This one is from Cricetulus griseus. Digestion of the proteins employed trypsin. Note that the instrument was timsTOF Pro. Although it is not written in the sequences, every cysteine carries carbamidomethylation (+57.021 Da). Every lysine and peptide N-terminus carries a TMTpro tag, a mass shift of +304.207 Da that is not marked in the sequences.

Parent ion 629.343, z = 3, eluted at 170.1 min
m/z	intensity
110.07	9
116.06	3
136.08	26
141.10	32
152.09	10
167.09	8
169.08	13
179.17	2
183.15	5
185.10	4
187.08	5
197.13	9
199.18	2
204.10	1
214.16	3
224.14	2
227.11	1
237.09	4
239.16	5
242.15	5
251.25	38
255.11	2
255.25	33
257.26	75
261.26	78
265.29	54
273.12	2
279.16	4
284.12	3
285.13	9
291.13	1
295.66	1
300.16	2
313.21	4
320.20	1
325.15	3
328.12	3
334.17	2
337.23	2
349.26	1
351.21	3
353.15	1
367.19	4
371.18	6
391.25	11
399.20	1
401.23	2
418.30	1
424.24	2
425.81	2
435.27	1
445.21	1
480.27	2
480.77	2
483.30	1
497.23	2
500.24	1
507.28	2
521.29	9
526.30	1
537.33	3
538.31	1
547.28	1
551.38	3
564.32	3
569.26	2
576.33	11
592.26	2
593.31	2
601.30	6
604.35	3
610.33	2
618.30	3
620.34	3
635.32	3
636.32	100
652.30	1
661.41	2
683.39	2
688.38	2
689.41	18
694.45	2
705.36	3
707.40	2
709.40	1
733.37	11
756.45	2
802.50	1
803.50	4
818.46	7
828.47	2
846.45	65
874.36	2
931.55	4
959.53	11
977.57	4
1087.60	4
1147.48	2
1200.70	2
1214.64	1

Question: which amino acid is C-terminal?
Asparagine (N).

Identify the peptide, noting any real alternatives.
  TDDPLLQLLQGSPAN - firm, 99%

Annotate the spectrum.
y2 = 204.10 | int QGS = 273.12 | y3-17 = 284.12 | y5 = 445.21 | int QLLQ = 483.30 | b2 = 521.29 | b3-18 = 618.30 | b3 = 636.32 | b4 = 733.37 | a5 = 818.46 | b5 = 846.45 | a6 = 931.55 | b6 = 959.53 | b7 = 1087.60 | b8 = 1200.70